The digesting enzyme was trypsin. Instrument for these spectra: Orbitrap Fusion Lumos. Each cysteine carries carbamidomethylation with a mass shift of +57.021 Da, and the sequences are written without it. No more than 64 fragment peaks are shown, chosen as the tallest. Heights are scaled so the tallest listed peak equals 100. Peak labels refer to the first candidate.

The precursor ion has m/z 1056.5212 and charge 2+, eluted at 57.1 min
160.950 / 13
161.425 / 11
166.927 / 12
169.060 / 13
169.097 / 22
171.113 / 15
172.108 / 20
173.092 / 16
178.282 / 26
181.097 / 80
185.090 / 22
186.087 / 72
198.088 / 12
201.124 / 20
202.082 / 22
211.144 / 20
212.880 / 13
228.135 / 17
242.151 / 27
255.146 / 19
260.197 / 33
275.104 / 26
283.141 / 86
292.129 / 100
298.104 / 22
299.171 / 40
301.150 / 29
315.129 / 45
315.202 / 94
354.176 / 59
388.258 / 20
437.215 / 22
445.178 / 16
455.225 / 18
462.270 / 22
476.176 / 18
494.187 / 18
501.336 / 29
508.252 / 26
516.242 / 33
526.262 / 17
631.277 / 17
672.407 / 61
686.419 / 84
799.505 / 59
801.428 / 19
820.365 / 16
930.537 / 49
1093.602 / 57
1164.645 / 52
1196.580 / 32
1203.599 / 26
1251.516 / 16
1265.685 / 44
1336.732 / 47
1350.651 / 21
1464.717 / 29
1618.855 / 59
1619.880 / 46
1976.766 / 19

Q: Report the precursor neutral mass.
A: The value is 2111.028 Da, the product of (m/z − 1.00728) and 2.

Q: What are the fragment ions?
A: 260.20 y_2+, 275.10 b_2-NH3+, 283.14 PGQ internal, 292.13 b_2+, 299.17 IGQ internal, 301.15 QAT internal, 354.18 PGQA internal, 388.26 y_3+, 455.23 PGQAT internal, 476.18 b_4-H2O+, 494.19 b_4+, 501.34 y_4+, 526.26 PGQATA internal, 686.42 y_6+, 799.51 y_7+, 801.43 y_15-NH3++, 930.54 y_8+, 1093.60 y_9+, 1164.65 y_10+, 1265.69 y_11+, 1336.73 y_12+, 1618.86 y_15+

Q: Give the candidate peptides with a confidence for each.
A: YQSDPGQATAYMIGQLQIK
Estimated probability: 90%